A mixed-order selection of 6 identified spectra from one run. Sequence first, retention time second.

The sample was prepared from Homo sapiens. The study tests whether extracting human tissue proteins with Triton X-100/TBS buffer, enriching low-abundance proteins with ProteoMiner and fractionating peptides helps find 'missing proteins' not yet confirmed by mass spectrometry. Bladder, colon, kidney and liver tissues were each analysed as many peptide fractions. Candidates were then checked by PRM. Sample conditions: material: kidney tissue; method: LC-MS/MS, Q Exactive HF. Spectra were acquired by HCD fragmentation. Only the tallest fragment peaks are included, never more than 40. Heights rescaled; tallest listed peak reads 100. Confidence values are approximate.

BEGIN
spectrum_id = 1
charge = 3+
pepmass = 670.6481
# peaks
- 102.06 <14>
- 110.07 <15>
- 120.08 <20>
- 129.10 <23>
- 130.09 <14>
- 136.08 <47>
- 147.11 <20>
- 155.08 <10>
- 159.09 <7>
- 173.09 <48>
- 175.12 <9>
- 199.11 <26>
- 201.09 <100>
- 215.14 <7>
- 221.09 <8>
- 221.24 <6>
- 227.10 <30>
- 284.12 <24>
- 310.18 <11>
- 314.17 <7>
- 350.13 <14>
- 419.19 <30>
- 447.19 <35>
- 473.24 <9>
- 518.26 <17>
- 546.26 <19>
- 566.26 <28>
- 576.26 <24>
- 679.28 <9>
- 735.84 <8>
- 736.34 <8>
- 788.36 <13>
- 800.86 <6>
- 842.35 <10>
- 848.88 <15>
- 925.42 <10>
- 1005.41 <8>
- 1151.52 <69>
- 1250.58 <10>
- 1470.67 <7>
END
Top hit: AEIPEGYVPEHWEYYK, 0.99
Matched peaks: y1 +K 147.11 | y2 +Y 310.18 | y3 +Y 473.24 | y5 +WE 788.36 | y6 +H 925.42 | y8 +PE 1151.52 | y8 2+ 576.26 | y9 +V 1250.58 | y11 +GY 1470.67 | y11 2+ 735.84 | y13 2+ +PE 848.88 | y13 3+ 566.26 | b2 +AE 201.09 | b3 +I 314.17 | y1-H2O 129.10 | y1-NH3 130.09 | a2 173.09 | PE-CO internal 199.11 | GY internal 221.09 | PE internal 227.10 | PEG internal 284.12 | EGY internal 350.13 | PEGY internal 447.19 | PEGYV internal 546.26 | PEHWE internal 679.28 | PEHWEY internal 842.35 | immonium E 102.06 | immonium H 110.07 | immonium Y 136.08 | immonium W 159.09 | y11 2+ M+1 736.34
tR = 63.6 min

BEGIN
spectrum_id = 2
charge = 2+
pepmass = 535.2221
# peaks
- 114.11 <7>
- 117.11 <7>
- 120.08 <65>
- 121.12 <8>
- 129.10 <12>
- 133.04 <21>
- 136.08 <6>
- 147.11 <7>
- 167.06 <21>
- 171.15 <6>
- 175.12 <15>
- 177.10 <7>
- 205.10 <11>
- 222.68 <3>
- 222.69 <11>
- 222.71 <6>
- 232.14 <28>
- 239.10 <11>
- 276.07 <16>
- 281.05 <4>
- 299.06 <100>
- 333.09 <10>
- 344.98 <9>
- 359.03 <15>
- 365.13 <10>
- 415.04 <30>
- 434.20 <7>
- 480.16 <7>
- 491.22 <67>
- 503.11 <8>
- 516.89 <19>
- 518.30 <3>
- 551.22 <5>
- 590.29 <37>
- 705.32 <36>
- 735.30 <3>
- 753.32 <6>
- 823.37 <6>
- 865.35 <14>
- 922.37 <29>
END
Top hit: FGC[Carbamidomethyl]DVGSDGR, 0.99
Matched peaks: y1 +R 175.12 | y2 +G 232.14 | y4 +SD 434.20 | y5 +G 491.22 | y6 +V 590.29 | y7 +D 705.32 | y8 +C[Carbamidomethyl] 865.35 | y9 +G 922.37 | b2 +FG 205.10 | b3 +C[Carbamidomethyl] 365.13 | b4 +D 480.16 | a2 177.10 | C[Carbamidomethyl]D internal 276.07 | GC[Carbamidomethyl]D internal 333.09 | immonium F 120.08 | immonium C(cam) 133.04
tR = 26.8 min

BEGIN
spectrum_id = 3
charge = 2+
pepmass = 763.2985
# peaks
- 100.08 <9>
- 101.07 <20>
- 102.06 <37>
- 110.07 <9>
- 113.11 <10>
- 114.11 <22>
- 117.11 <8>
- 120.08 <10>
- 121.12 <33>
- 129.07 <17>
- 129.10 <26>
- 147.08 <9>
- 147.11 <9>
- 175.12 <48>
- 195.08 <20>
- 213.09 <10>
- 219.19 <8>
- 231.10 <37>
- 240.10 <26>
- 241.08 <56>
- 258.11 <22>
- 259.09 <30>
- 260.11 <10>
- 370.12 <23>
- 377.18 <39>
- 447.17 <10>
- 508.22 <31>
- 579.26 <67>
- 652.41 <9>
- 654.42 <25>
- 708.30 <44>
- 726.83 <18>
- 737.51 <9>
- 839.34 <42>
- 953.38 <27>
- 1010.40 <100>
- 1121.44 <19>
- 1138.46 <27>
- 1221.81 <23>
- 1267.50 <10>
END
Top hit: EEEQGNMEAMSDR, 0.99
Matched peaks: y1 +R 175.12 | y3 +SD 377.18 | y4 +M 508.22 | y5 +A 579.26 | y6 +E 708.30 | y7 +M 839.34 | y8 +N 953.38 | y9 +G 1010.40 | y10 +Q 1138.46 | y11 +E 1267.50 | b2 +EE 259.09 | y10-NH3 1121.44 | b2-H2O 241.08 | b3-H2O 370.12 | a1 102.06 | a2 231.10 | EQ-H2O internal 240.10 | EQ internal 258.11 | immonium Q 101.07
tR = 29.9 min

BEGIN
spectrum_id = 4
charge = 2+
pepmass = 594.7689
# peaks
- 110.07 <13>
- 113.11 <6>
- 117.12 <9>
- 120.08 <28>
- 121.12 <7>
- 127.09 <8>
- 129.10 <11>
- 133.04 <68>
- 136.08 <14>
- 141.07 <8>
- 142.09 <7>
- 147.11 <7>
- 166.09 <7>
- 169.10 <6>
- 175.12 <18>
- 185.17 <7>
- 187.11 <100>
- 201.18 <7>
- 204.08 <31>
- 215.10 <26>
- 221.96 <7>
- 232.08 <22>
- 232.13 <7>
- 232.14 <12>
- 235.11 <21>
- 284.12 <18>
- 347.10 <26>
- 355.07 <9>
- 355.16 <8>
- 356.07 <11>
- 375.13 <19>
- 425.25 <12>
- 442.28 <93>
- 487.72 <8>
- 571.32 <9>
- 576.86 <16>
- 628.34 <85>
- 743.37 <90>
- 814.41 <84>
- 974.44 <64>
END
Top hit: DVC[Carbamidomethyl]ADGEPLGR, 0.99
Matched peaks: y1 +R 175.12 | y2 +G 232.14 | y4 +PL 442.28 | y5 +E 571.32 | y6 +G 628.34 | y7 +D 743.37 | y8 +A 814.41 | y9 +C[Carbamidomethyl] 974.44 | y9 2+ 487.72 | b2 +DV 215.10 | b3 +C[Carbamidomethyl] 375.13 | y4-NH3 425.25 | a2 187.11 | C[Carbamidomethyl]A-CO internal 204.08 | C[Carbamidomethyl]A internal 232.08 | GEP internal 284.12 | C[Carbamidomethyl]AD internal 347.10 | immonium C(cam) 133.04
tR = 32.8 min

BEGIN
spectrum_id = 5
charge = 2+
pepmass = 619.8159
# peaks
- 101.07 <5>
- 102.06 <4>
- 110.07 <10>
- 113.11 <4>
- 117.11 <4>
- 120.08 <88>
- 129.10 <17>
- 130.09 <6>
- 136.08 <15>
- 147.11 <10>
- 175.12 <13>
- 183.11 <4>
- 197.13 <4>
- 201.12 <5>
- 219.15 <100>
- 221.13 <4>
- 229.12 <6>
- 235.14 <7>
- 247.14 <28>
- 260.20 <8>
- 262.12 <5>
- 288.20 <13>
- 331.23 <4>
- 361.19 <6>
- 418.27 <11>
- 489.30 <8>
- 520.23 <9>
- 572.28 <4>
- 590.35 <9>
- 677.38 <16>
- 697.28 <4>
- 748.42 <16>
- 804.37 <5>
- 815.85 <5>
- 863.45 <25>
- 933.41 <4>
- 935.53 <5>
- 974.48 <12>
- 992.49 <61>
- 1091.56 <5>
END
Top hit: FVEDASTASALK, 0.99
Matched peaks: y1 +K 147.11 | y2 +L 260.20 | y3 +A 331.23 | y4 +S 418.27 | y5 +A 489.30 | y6 +T 590.35 | y7 +S 677.38 | y8 +A 748.42 | y9 +D 863.45 | y10 +E 992.49 | y11 +V 1091.56 | b2 +FV 247.14 | y1-H2O 129.10 | y1-NH3 130.09 | y10-H2O 974.48 | a2 219.15 | VE-CO internal 201.12 | VE internal 229.12 | immonium E 102.06 | immonium F 120.08
tR = 37.4 min

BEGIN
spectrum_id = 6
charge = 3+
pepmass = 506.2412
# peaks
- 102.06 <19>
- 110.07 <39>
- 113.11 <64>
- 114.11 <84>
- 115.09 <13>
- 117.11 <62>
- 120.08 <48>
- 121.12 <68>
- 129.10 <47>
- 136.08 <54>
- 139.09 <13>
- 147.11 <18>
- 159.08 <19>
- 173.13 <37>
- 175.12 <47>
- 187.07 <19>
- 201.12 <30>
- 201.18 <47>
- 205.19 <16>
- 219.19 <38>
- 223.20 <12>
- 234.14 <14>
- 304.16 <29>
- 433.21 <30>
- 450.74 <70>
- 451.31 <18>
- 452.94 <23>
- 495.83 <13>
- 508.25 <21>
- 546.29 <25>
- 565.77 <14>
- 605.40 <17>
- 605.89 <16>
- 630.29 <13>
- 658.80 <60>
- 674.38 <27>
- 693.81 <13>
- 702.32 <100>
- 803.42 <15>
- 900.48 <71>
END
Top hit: LSGEDDPEKIEER, 0.99
Matched peaks: y1 +R 175.12 | y2 +E 304.16 | y3 +E 433.21 | y4 +I 546.29 | y5 +K 674.38 | y6 +E 803.42 | y7 +P 900.48 | y7 2+ 450.74 | y8 2+ +D 508.25 | y9 2+ +D 565.77 | y10 2+ +E 630.29 | y11 2+ +G 658.80 | y12 2+ +S 702.32 | b2 +LS 201.12 | a2 173.13 | GE-CO internal 159.08 | GE internal 187.07 | immonium E 102.06
tR = 31.5 min